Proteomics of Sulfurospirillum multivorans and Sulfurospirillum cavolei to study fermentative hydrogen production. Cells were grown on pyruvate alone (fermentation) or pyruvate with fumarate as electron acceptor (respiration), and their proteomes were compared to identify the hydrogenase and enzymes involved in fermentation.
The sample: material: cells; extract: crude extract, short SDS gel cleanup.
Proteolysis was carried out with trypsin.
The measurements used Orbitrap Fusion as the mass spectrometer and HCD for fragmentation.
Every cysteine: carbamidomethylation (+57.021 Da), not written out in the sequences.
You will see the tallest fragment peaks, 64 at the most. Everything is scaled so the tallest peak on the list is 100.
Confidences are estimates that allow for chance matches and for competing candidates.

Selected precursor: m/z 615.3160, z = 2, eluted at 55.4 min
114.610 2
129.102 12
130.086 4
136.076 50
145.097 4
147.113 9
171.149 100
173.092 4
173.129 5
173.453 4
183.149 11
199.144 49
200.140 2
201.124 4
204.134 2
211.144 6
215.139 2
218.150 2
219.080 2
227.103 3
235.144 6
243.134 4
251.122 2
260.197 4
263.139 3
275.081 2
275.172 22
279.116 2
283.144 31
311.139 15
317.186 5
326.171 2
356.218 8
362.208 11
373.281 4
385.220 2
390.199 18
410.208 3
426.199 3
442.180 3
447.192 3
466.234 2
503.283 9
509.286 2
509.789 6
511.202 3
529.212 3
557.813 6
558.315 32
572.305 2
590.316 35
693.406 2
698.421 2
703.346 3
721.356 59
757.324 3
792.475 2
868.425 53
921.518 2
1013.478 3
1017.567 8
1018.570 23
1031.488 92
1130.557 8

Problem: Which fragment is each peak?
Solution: [(147.113, "y1"), (218.150, "y2"), (275.172, "y3"), (390.199, "y4"), (503.283, "y5"), (590.316, "y6"), (721.356, "y7"), (868.425, "y8"), (1031.488, "y9"), (1130.557, "y10"), (199.144, "b2"), (362.208, "b3"), (129.102, "y1-H2O"), (130.086, "y1-NH3"), (200.140, "y2-H2O"), (201.124, "y2-NH3"), (572.305, "y6-H2O"), (703.346, "y7-H2O"), (426.199, "y8-NH3^2"), (1013.478, "y9-H2O"), (171.149, "a2"), (219.080, "internal MS"), (235.144, "internal VY-CO"), (251.122, "internal FM-CO"), (263.139, "internal VY"), (279.116, "internal FM"), (283.144, "internal YF-CO"), (311.139, "internal YF"), (410.208, "internal VYF"), (442.180, "internal YFM"), (447.192, "internal MSID"), (529.212, "internal YFMS"), (136.076, "imm. Y")]

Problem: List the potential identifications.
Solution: VVYFMSIDGAK
Reliability: 99%
Runners-up: none close